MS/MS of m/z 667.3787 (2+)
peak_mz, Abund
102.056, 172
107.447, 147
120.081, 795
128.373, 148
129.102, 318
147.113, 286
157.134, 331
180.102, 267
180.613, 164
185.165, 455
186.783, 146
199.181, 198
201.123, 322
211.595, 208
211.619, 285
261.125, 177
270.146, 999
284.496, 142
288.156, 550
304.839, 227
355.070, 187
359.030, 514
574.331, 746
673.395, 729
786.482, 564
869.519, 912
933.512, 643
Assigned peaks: 574.331 is y6 | 673.395 is y7 +V | 786.482 is y8 +L | 933.512 is y9 +M[Oxidation] | 288.156 is b3 +SSL | 869.519 is y9-CH4SO | 270.146 is b3-H2O
Candidates:
* SSLIM[Oxidation]LVSALAGR (probable, 90%)
Calculated monoisotopic mass: 1332.7435 Da | Intensity explained: 48% | Cleavages seen: 5 of 12 | Source protein: S-adenosylmethionine:tRNA ribosyltransferase-isomerase (queA, O32054) | Neutral mass: 1332.743 Da

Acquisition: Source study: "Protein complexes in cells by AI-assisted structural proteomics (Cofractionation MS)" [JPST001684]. Derived from Bacillus subtilis subsp. subtilis str. 168. Experimental condition: strain: 168. Peptides were produced with trypsin as the protease. Instrument for these spectra: Q Exactive.